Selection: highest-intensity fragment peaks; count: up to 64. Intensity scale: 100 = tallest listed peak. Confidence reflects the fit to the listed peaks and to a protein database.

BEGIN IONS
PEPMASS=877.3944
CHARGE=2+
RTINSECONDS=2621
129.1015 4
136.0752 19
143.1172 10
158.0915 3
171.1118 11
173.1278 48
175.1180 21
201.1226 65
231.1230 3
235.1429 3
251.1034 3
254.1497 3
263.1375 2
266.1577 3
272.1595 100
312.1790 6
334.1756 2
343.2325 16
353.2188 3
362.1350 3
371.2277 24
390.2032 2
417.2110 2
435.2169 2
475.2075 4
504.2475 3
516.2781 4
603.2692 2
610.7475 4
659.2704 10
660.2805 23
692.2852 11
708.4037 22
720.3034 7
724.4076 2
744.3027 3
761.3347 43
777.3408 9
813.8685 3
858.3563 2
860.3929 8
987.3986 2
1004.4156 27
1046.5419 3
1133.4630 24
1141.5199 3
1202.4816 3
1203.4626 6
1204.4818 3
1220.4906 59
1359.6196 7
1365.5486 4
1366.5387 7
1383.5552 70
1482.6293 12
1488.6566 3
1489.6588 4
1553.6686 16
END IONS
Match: TVAVYSEQDTGQM[Dioxidation]HR
ID confidence: high, 90%
Molecular formula: C71H112N22O28S
Precursor error: +0.3 ppm
Matched intensity: 88%
Bond coverage: 12 of 14
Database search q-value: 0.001
Neutral mass: 1752.774 Da
Labelled peaks: 136.0752: Imm-Y, 143.1172: internal VA-CO, 158.0915: y1-NH3, 171.1118: internal VA, 173.1278: a2, 175.1180: y1, 201.1226: b2, 235.1429: internal VY-CO, 251.1034: internal YS, 254.1497: b3-H2O, 263.1375: internal VY, 272.1595: b3, 312.1790: y2, 334.1756: internal AVY, 343.2325: a4, 353.2188: b4-H2O, 371.2277: b4, 475.2075: y3, 516.2781: b5-H2O, 603.2692: y4, 610.7475: y10²⁺, 660.2805: y5, 692.2852: y11²⁺, 744.3027: y6-NH3, 761.3347: y6, 777.3408: y13²⁺, 858.3563: y7-H2O, 987.3986: y8-NH3, 1004.4156: y8, 1133.4630: y9, 1202.4816: y10-H2O, 1203.4626: y10-NH3, 1220.4906: y10, 1365.5486: y11-H2O, 1366.5387: y11-NH3, 1383.5552: y11, 1482.6293: y12, 1553.6686: y13

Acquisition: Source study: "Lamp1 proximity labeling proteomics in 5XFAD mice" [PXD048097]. Biological source: Mus musculus. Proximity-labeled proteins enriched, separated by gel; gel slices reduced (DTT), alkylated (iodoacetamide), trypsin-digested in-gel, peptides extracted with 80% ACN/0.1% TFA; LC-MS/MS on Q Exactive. Recorded for this sample: treatment: proximity labeling with Lamp1 bait. Proteins were subjected to digestion with trypsin. Fragmentation: HCD; instrument: Q Exactive.